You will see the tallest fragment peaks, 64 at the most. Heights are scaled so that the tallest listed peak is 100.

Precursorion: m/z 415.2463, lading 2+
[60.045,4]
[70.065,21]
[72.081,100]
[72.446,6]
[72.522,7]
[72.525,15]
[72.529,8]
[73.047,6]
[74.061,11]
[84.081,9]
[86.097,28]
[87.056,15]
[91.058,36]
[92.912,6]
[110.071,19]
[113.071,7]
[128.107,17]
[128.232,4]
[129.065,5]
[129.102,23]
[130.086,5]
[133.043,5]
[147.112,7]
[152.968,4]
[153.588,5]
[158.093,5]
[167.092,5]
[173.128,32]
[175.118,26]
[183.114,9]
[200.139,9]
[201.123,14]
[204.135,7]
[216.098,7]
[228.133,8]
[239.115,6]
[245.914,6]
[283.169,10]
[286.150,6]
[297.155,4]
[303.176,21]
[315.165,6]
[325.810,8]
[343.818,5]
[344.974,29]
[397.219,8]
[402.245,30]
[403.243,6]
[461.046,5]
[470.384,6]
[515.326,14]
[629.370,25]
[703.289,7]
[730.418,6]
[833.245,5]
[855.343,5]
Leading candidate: VTNIVGAR
Match confidence: secure
PTMs: none | Mass error: -4.5 ppm | Bond coverage: 6 of 7 | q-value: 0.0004 | From protein: Uncharacterized protein (NITMOv2_0040, A0A0K2G6L0) | Location: 71-78 | Observed mass: 828.478 Da | Order not shown by the fragments: G6-A7
What each peak is: 175.118 (y1), 303.176 (y3), 402.245 (y4), 515.326 (y5), 629.370 (y6), 730.418 (y7), 201.123 (b2), 315.165 (b3), 158.093 (y1-NH3), 286.150 (y3-NH3), 183.114 (b2-H2O), 297.155 (b3-H2O), 173.128 (a2), 129.065 (internal GA), 200.139 (internal NI-CO), 216.098 (internal TN), 228.133 (internal NI), 72.081 (Imm-V), 74.061 (Imm-T), 86.097 (Imm-L/I), 87.056 (Imm-N)

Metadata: The material is from Nitrospira moscoviensis. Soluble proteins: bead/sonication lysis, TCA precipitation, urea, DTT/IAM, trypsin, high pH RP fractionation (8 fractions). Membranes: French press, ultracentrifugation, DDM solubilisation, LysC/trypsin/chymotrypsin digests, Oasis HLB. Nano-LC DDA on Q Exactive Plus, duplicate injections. Sample conditions: run type: fraction series; strain: M-1; genome: NZ_CP011801.1; material: cells; medium: NOB mineral salts medium with nitrite; setting: membrane bioreactor, steady state; extract: soluble protein fraction, high pH reversed-phase fractionated; fraction: high pH fraction 5. Protease used: trypsin.